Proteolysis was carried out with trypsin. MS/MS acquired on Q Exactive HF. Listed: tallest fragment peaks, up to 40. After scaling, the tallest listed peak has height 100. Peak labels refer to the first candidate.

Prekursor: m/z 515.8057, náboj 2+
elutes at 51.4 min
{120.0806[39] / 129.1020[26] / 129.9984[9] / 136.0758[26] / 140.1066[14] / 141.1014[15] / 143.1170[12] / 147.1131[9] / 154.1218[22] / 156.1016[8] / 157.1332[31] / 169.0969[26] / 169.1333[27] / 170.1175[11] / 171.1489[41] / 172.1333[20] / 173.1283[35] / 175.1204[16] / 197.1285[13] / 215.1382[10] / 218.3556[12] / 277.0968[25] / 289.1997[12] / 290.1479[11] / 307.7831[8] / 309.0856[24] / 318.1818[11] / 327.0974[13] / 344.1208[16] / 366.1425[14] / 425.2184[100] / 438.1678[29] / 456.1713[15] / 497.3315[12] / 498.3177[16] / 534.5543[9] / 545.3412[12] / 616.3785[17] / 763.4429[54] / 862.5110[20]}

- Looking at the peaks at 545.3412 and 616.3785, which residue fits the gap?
  gap=71.0373; residue=alanine (A); residue mass=71.0371

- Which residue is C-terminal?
  Arginine, R.

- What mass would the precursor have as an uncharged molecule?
  From (m/z − 1.00728) × 2 we get 1029.597 Da.

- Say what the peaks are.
  * 175.1204 = y1+
* 545.3412 = y5+
* 616.3785 = y6+
* 763.4429 = y7+
* 862.5110 = y8+
* 169.0969 = b2+
* 141.1014 = a2+
* 290.1479 = internal-FAA
* 318.1818 = internal-VFA
* 120.0806 = immonium F

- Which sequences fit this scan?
  1. APVFAAIVSR (prob. 0.99)

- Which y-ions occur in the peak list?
  y1, y5, y6, y7 and y8.

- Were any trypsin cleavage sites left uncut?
  No, none.

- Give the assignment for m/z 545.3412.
  The ion observed at m/z 545.3412 is y5+. It represents the last 5 residues (AIVSR), charge 1+.

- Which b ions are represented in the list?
  b2.